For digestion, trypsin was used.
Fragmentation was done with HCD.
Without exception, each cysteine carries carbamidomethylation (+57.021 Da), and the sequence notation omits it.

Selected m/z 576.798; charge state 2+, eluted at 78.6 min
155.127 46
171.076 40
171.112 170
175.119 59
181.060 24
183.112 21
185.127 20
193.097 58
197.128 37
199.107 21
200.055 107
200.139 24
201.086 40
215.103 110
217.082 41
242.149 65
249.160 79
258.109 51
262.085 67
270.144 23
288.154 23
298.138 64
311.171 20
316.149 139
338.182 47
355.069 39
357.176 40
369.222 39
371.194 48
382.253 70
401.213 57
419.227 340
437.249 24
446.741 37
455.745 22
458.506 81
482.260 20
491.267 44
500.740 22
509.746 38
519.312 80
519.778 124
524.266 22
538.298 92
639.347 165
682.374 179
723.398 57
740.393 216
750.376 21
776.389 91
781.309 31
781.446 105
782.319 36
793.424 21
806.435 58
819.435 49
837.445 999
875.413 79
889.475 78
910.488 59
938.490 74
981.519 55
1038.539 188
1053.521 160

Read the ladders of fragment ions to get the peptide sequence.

Taking the precursor at m/z 576.798 with its charge of 2+, we get a neutral mass of 1151.581 Da.

y fragments, read from the C-terminus, starting with one water and one proton (19.018):
y1 175.119: +156.101 = R
y2 338.182: +163.063 = Y
y3 437.249: +99.067 = V
y4 538.298: +101.049 = T
y5 639.347: +101.049 = T
y6 740.393: +101.046 = T
y7 837.445: +97.052 = P
y8 938.490: +101.045 = T
y9 1053.521: +115.031 = maybe D
Gap between the last y ion and the whole peptide (MH+): 99.07 = V

b fragments, read from the N-terminus, starting with one proton (1.007):
b2 215.103: +214.096 = possibly D + V (order not shown)
b3 316.149: +101.046 = T

Together the steps give V{115.031}TPTTTVYR, with each open stretch written as its mass.

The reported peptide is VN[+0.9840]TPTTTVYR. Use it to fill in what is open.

N[+0.9840] accounts for the 115.031 gap (calc. 115.027).
Peptide mass: 1151.582 Da (calculated).

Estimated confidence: confident, 99%
Labelled peaks:
171.112 → TP-CO internal
175.119 → y(1)
199.107 → TP internal
215.103 → b(2)
217.082 → N[+0.9840]T internal
288.154 → a(3)
298.138 → b(3)-H2O
311.171 → y(5)-H2O 2+
316.149 → b(3)
338.182 → y(2)
419.227 → y(7) 2+
437.249 → y(3)
538.298 → y(4)
639.347 → y(5)
740.393 → y(6)
819.435 → y(7)-H2O
837.445 → y(7)
938.490 → y(8)
1053.521 → y(9)